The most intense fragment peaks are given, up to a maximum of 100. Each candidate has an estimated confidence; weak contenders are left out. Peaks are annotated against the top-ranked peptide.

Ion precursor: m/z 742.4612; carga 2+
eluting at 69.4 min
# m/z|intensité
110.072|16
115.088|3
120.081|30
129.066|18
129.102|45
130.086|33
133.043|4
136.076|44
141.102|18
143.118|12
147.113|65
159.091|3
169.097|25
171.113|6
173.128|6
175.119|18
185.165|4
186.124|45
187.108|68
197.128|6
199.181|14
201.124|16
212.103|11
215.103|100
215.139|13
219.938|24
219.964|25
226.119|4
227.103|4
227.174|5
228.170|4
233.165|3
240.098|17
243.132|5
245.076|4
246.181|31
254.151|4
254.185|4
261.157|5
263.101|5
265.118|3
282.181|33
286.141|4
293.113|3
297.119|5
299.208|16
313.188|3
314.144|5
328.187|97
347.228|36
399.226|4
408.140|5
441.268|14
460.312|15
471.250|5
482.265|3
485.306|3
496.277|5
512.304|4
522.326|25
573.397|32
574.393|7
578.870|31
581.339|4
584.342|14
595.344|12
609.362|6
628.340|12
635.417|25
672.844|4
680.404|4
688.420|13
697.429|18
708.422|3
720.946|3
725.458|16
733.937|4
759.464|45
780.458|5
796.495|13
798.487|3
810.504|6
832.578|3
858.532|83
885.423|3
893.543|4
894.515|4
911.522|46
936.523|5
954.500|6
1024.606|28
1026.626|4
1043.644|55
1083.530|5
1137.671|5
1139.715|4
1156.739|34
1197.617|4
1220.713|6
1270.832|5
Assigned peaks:
147.113,y1
246.181,y2
347.228,y3
460.312,y4
573.397,y5
688.420,y6
759.464,y7
858.532,y8
1043.644,y9
522.326,y9^2
1156.739,y10
578.870,y10^2
635.417,y11^2
215.103,b2
328.187,b3
441.268,b4
725.458,b6
796.495,b7
911.522,b8
1024.606,b9
129.102,y1-H2O
130.086,y1-NH3
228.170,y2-H2O
1026.626,y9-NH3
1139.715,y10-NH3
609.362,b5-NH3
708.422,b6-NH3
1220.713,b11-H2O
187.108,a2
733.937,parent-NH3^2
143.118,int. VA-CO
171.113,int. VA
173.128,int. TV-CO
197.128,int. LT-H2O
199.181,int. IL-CO
201.124,int. TV
215.139,int. LT
227.174,int. IL
286.141,int. VAD
299.208,int. LK(cam)
399.226,int. VADI
ID: DVILK(cam)VADILTVK 90%
Monoisotopic mass: 1482.9021 Da | Mass error: +3.8 ppm | Protein: Aconitate hydratase, mitochondrial (mAcon1, Q9VIE8) | Location: 253-265 | Taxon: Drosophila melanogaster | Measured neutral mass: 1482.908 Da

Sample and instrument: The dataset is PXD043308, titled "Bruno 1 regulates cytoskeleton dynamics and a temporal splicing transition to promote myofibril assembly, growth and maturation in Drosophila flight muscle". Sample species: Drosophila melanogaster. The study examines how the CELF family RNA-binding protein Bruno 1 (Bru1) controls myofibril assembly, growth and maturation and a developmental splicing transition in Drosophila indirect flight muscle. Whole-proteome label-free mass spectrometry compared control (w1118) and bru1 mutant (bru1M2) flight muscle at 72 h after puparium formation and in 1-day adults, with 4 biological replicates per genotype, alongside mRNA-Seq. Experimental condition: material: flight muscle. The protease used was trypsin. The fragmentation method was HCD, and the measurements were made on Q Exactive HF.